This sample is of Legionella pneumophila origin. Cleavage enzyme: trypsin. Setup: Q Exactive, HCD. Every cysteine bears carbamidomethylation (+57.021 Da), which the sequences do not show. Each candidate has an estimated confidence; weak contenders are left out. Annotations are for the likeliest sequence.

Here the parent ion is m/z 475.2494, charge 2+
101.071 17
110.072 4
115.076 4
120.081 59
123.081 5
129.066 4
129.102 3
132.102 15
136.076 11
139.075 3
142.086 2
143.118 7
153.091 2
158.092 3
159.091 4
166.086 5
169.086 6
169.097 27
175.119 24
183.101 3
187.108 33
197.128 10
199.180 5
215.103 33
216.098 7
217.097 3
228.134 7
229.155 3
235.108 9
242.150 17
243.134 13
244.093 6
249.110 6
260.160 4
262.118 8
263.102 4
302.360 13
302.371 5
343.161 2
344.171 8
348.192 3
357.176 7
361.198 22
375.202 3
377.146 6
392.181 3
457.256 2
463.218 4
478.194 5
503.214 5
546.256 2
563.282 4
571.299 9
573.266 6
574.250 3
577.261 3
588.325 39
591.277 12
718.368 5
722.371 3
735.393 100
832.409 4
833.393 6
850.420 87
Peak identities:
| m/z | ion |
|---|---|
| 175.12 | y1 +R |
| 361.20 | y2 +W |
| 588.33 | y4 +NL |
| 735.39 | y5 +F |
| 850.42 | y6 +D |
| 215.10 | b2 +VD |
| 158.09 | y1-NH3 |
| 344.17 | y2-NH3 |
| 457.26 | y3-NH3 |
| 718.37 | y5-NH3 |
| 832.41 | y6-H2O |
| 833.39 | y6-NH3 |
| 187.11 | a2 |
| 228.13 | NL internal |
| 235.11 | DF-CO internal |
| 262.12 | FN internal |
| 263.10 | DF internal |
| 375.20 | FNL internal |
| 377.15 | DFN internal |
| 120.08 | imm. F |
| 159.09 | imm. W |
Sequence: VDFNLWR
Probability correct: 0.99
Modified residues: none | Chemical formula: C45H64N12O11 | Theoretical neutral mass: 948.4818 Da | Matched intensity: 62% | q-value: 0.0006 | Residues whose order the peaks leave open: N4-L5